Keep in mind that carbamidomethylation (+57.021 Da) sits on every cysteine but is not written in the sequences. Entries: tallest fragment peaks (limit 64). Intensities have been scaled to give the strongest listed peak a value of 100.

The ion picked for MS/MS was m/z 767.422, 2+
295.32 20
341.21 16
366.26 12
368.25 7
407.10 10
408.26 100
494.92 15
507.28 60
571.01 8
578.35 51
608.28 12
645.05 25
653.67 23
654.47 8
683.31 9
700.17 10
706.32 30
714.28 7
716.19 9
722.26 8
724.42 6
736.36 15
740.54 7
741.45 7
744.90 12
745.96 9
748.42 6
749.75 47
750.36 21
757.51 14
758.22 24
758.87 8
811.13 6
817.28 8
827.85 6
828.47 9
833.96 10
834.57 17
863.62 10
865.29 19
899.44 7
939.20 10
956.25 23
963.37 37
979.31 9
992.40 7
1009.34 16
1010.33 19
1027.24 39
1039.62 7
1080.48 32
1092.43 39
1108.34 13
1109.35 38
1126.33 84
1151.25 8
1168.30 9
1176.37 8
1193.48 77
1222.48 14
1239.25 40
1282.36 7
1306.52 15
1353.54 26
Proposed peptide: LNITEEQQAVLNR(+6)
Confidence in the match: secure
Not ruled out: none close
Modifications: a heavy SILAC label on R13 | Theoretical neutral mass: 1532.8254 Da | Share of listed intensity explained: 62% | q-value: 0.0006 | From protein: Echinoderm microtubule-associated protein-like 1 (Eml1, Q05BC3) | Protein's organism: Mus musculus | Precursor neutral mass: 1532.829 Da | Order not shown by the fragments: L1-N2, L11-N12
Matched peaks:
341.21,b3
408.26,y3
507.28,y4
571.01,b5
578.35,y5
653.67,y11++
683.31,b6-NH3
700.17,b6
706.32,y6
758.22,p-H2O++
811.13,b7-NH3
817.28,y7-NH3
828.47,b7
834.57,y7
939.20,b8-NH3
956.25,b8
963.37,y8
1009.34,b9-H2O
1010.33,b9-NH3
1027.24,b9
1092.43,y9
1108.34,b10-H2O
1126.33,b10
1176.37,y10-NH3
1193.48,y10
1222.48,b11-NH3
1306.52,y11
1353.54,b12

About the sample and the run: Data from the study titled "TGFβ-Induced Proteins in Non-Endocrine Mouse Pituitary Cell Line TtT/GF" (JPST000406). The sample was taken from Mus musculus. The peptides come from proteins digested with trypsin. MS used: LTQ Orbitrap. MS2 resolution: low (0.5 m/z tolerance).